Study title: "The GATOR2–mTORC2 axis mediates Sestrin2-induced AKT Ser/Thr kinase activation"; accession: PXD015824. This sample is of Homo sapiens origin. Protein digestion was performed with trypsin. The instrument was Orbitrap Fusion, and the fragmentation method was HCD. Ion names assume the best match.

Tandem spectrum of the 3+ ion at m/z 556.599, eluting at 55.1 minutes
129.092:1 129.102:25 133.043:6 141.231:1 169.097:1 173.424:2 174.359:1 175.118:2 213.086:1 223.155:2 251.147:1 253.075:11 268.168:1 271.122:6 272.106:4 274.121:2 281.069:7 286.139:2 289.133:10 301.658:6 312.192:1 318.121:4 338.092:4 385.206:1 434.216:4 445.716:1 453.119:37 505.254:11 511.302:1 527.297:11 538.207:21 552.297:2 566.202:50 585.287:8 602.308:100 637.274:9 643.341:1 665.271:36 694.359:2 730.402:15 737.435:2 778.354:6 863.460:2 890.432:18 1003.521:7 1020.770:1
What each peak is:
| m/z | ion |
|---|---|
| 175.12 | y1 +R |
| 434.22 | y3 +VC(cam) |
| 505.25 | y4 +A |
| 602.31 | y5 +P |
| 301.66 | y5 2+ |
| 730.40 | y6 +K |
| 890.43 | y7 +C(cam) |
| 445.72 | y7 2+ |
| 1003.52 | y8 +I |
| 694.36 | y12 2+ |
| 281.07 | b2 +C(pyrocam)H |
| 338.09 | b3 +G |
| 453.12 | b4 +D |
| 566.20 | b5 +I |
| 665.27 | b6 +V |
| 778.35 | b7 +I |
| 318.12 | y2-NH3 |
| 585.29 | y5-NH3 |
| 253.08 | a2 |
| 538.21 | a5 |
| 637.27 | a6 |
| 169.10 | internal PA |
| 268.17 | internal PAV |
| 274.12 | internal IC(cam) |
| 286.14 | internal GDI |
| 289.13 | internal C(cam)K |
| 385.21 | internal GDIV |
| 133.04 | imm. C(cam) |
Proposed peptides:
1. C(pyrocam)HGDIVIC(cam)KPAVC(cam)R (likely, 75%)
2. other (long shot, 25%)